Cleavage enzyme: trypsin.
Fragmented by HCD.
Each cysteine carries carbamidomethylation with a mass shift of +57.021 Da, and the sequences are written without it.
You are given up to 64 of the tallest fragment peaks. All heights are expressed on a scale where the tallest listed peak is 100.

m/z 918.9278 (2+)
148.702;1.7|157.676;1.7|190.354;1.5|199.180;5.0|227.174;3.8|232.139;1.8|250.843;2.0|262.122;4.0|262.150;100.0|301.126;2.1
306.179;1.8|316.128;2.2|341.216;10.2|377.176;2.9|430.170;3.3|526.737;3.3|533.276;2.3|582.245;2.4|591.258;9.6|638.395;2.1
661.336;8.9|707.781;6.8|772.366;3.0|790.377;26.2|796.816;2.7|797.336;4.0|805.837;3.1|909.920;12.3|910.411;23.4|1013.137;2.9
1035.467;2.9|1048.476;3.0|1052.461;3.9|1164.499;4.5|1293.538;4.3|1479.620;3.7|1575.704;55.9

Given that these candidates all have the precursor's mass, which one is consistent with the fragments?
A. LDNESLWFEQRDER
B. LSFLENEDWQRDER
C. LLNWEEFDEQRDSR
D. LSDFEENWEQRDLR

Chosen: C (LLNWEEFDEQRDSR).

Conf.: firm
Assignments:
199.180	a2
227.174	b2
262.150	y2
301.126	internal NW
316.128	internal WE
341.216	b3
377.176	y3
430.170	internal NWE
526.737	y8^2
533.276	y4
591.258	y9^2
661.336	y5
772.366	y6-H2O
790.377	y6
797.336	y12-NH3^2
805.837	y12^2
909.920	parent-H2O^2
910.411	parent-NH3^2
1052.461	y8
1164.499	y9-NH3
1293.538	y10-NH3
1479.620	y11-NH3
1575.704	b12